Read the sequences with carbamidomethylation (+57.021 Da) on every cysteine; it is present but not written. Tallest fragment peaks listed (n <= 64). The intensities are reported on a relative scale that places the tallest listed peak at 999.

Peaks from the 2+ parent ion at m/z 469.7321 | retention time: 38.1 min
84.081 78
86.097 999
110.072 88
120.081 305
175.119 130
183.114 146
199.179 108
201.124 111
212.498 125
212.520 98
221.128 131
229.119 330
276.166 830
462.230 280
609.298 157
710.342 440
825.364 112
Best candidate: LDTFADTR (99%)
Molecular formula: C40H63N11O15
Calculated mass: 937.4505 Da
Precursor error: -0.9 ppm
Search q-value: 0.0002
Observed mass: 937.450 Da
Stretches of unproven order: A5-D6
Peak annotations:
- imm L/I, 86.097
- imm F, 120.081
- y1, 175.119
- a2, 201.124
- b2, 229.119
- y2, 276.166
- y4, 462.230
- y5, 609.298
- y6, 710.342
- y7, 825.364

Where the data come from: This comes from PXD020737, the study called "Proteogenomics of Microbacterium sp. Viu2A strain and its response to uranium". The sample is from Microbacterium sp. Experimental condition: strain: Viu2A. Digestion was done with trypsin. The measurements were made on Q Exactive HF.